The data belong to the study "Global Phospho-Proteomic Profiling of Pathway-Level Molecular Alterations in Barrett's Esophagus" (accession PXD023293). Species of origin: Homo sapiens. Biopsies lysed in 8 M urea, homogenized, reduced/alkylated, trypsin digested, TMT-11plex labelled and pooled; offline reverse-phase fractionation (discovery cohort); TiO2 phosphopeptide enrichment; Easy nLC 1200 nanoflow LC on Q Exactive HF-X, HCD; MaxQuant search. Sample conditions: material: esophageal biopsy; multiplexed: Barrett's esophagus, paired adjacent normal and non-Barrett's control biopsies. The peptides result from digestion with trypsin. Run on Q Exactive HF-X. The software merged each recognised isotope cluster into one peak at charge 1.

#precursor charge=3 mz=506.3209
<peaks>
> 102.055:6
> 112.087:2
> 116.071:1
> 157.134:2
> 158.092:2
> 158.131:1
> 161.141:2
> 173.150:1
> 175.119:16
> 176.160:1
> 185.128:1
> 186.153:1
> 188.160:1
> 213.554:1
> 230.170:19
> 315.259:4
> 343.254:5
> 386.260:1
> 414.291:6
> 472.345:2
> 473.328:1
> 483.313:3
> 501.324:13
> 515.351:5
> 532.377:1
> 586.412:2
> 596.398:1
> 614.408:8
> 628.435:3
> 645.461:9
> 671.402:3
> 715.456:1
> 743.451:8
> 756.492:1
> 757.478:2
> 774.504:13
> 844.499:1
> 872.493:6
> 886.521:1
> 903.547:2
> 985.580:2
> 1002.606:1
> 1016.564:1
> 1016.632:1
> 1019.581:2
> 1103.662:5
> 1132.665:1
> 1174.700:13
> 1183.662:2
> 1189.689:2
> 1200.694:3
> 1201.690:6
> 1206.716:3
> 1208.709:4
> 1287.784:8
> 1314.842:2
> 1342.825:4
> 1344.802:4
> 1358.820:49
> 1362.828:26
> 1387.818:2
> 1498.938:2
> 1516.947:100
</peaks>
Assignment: (+229.16)-LASLEELK(+229.16)R
Certainty: very high, 99%
Elemental formula: C62[13C]8H123N15[15N]2O19 | Calculated monoisotopic mass: 1515.9390 Da | Protein's organism: Homo sapiens | Observed mass: 1515.941 Da
Peak annotations:
<peaks>
> 102.055:6 = imm. E
> 112.087:2 = imm. R-NH3
> 116.071:1 = unassigned
> 157.134:2 = unassigned
> 158.092:2 = y1-NH3
> 158.131:1 = unassigned
> 161.141:2 = unassigned
> 173.150:1 = unassigned
> 175.119:16 = y1
> 176.160:1 = unassigned
> 185.128:1 = unassigned
> 186.153:1 = unassigned
> 188.160:1 = unassigned
> 213.554:1 = unassigned
> 230.170:19 = whole tag
> 315.259:4 = a1
> 343.254:5 = b1
> 386.260:1 = unassigned
> 414.291:6 = b2
> 472.345:2 = unassigned
> 473.328:1 = a3
> 483.313:3 = b3-H2O
> 501.324:13 = b3
> 515.351:5 = y2-NH3
> 532.377:1 = y2
> 586.412:2 = a4
> 596.398:1 = b4-H2O
> 614.408:8 = b4
> 628.435:3 = y3-NH3
> 645.461:9 = y3
> 671.402:3 = unassigned
> 715.456:1 = a5
> 743.451:8 = b5
> 756.492:1 = y4-H2O
> 757.478:2 = y4-NH3
> 774.504:13 = y4
> 844.499:1 = a6
> 872.493:6 = b6
> 886.521:1 = y5-NH3
> 903.547:2 = y5
> 985.580:2 = b7
> 1002.606:1 = unassigned
> 1016.564:1 = unassigned
> 1016.632:1 = y6
> 1019.581:2 = unassigned
> 1103.662:5 = y7
> 1132.665:1 = unassigned
> 1174.700:13 = y8
> 1183.662:2 = unassigned
> 1189.689:2 = unassigned
> 1200.694:3 = unassigned
> 1201.690:6 = unassigned
> 1206.716:3 = unassigned
> 1208.709:4 = unassigned
> 1287.784:8 = unassigned
> 1314.842:2 = a8
> 1342.825:4 = b8
> 1344.802:4 = unassigned
> 1358.820:49 = unassigned
> 1362.828:26 = unassigned
> 1387.818:2 = unassigned
> 1498.938:2 = unassigned
> 1516.947:100 = parent
</peaks>